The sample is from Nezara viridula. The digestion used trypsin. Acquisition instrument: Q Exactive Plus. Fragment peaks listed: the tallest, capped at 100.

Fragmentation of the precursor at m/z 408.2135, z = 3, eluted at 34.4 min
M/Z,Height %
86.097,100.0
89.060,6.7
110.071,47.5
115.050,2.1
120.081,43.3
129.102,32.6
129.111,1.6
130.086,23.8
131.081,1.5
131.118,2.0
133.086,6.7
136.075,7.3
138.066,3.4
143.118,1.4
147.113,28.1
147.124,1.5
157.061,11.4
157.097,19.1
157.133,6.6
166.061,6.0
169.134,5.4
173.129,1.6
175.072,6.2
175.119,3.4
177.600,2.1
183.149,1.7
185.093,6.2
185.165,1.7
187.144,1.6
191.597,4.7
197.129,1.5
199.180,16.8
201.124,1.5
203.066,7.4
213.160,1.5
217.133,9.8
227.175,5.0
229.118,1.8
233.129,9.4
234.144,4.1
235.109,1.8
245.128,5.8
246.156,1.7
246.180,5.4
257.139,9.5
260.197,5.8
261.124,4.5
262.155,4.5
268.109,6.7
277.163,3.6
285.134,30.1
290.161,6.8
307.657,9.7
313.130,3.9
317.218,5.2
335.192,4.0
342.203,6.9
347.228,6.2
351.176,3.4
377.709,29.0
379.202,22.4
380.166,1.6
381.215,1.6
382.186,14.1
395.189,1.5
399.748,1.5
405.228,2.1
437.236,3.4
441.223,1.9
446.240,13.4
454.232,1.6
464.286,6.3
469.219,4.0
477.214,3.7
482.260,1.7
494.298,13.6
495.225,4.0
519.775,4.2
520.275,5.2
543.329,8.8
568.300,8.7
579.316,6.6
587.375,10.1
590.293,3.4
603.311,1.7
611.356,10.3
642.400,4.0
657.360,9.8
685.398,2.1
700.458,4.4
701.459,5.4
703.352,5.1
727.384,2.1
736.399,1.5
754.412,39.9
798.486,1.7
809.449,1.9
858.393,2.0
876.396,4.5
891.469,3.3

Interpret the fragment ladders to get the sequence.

The precursor ion (m/z 408.2135, charge 3+) has a neutral mass of 1221.619 Da.

y series read C-terminus first; origin at water plus a proton (19.018):
y1 147.113: +128.095 = K
y2 260.197: +113.084 = L/I
y3 347.228: +87.031 = S
y4 494.298: +147.070 = F
y5 657.360: +163.062 = Y
y6 754.412: +97.052 = P
y7 891.469: +137.057 = H
MH+ minus the last y ion: 331.16 = residues not identified by this step

The b series goes from the N-terminus, and its starting value is a proton (1.007):
b2 185.093: +184.086 = maybe P + S; order not shown
b4 469.219: +284.126 = maybe F + H; order not shown
b ion 876.396: +407.177 = residues not identified by this step
The gap from the last b ion to the whole peptide (MH+, less water) is 328.22, which corresponds to residues not identified by this step

Joining the ladders at b 185.093 and y 891.469: 147.07 = F

The steps fix <184.086>FHPYFSLK, where a mass stands for residues that they leave open. L = Leu or Ile.

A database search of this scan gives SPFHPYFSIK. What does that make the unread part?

SP weighs 184.085, for the gap of 184.086.
Whole peptide: calculated 1221.618 Da, measured 1221.619.

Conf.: very high
Ion assignments:
* 86.097 = imm(L/I)
* 110.071 = imm(H)
* 120.081 = imm(F)
* 129.102 = y1-H2O
* 130.086 = y1-NH3
* 136.075 = imm(Y)
* 147.113 = y1
* 157.097 = a2
* 173.129 = internal SI-CO
* 185.093 = b2
* 201.124 = internal SI
* 217.133 = internal PF-CO
* 233.129 = internal PY-CO
* 235.109 = internal FS
* 245.128 = internal PF
* 257.139 = internal FH-CO
* 260.197 = y2
* 261.124 = internal PY
* 285.134 = internal FH
* 347.228 = y3
* 377.709 = y6^2+
* 379.202 = y9^3+
* 382.186 = internal PFH
* 437.236 = y7-H2O^2+
* 441.223 = a4
* 446.240 = y7^2+
* 469.219 = b4
* 494.298 = y4
* 495.225 = internal PYFS
* 519.775 = y8^2+
* 520.275 = y8^2+ isotope
* 568.300 = y9^2+
* 657.360 = y5
* 736.399 = y6-H2O
* 754.412 = y6
* 858.393 = b7-H2O
* 876.396 = b7
* 891.469 = y7